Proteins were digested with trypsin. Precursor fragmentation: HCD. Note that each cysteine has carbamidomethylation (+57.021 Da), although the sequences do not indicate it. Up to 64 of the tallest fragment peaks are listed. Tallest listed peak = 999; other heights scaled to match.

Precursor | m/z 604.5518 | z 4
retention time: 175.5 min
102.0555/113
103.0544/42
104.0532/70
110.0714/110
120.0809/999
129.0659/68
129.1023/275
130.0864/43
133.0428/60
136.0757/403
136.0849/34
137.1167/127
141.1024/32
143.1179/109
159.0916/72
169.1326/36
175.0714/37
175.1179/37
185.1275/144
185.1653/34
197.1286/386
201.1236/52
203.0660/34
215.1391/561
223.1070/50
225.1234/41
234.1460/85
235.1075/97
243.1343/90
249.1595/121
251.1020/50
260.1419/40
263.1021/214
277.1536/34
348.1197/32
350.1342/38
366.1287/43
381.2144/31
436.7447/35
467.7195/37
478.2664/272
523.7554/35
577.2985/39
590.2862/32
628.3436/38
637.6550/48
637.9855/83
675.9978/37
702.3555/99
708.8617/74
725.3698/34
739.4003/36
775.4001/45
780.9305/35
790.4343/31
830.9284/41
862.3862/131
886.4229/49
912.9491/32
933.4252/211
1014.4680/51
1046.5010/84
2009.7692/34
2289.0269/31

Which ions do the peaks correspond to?
234.15 is y2 +SK, 381.21 is y3 +F, 478.27 is y4 +P, 702.36 is y6 +SH, 862.39 is y7 +C, 933.43 is y8 +A, 1046.50 is y9 +L, 523.76 is y9 2+, 708.86 is y12 2+ +KEL, 830.93 is y14 2+ +IM, 637.66 is y16 3+ +SY, 676.00 is y17 3+ +D, 243.13 is b2 +EI, 129.10 is y1-H2O, 130.09 is y1-NH3, 225.12 is b2-H2O, 102.06 is a1, 215.14 is a2, 175.07 is internal DS-CO, 185.13 is internal LA, 203.07 is internal DS, 223.11 is internal SY-CO, 235.11 is internal FS, 249.16 is internal YI-CO, 251.10 is internal SY, 260.14 is internal MK, 263.10 is internal FD, 277.15 is internal YI, 348.12 is internal DSY-H2O, 350.13 is internal FDS, 366.13 is internal DSY, 104.05 is immonium M, 110.07 is immonium H, 120.08 is immonium F, 133.04 is immonium C(cam), 136.08 is immonium Y, 637.99 is y16 3+ M+1

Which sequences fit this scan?
EIFDSYIMKELLACSHPFSK
Posterior probability: 0.99

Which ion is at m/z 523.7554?
The peak at m/z 523.7554 comes from y9 2+, that is, the last 9 residues (LACSHPFSK), charge 2+.

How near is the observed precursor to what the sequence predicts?
Calculation gives m/z 604.5485, hence an error of +5.4 ppm.

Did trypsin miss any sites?
1, located after K9.

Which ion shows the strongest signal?
That peak, m/z 120.0809, is immonium F: the immonium ion of phenylalanine.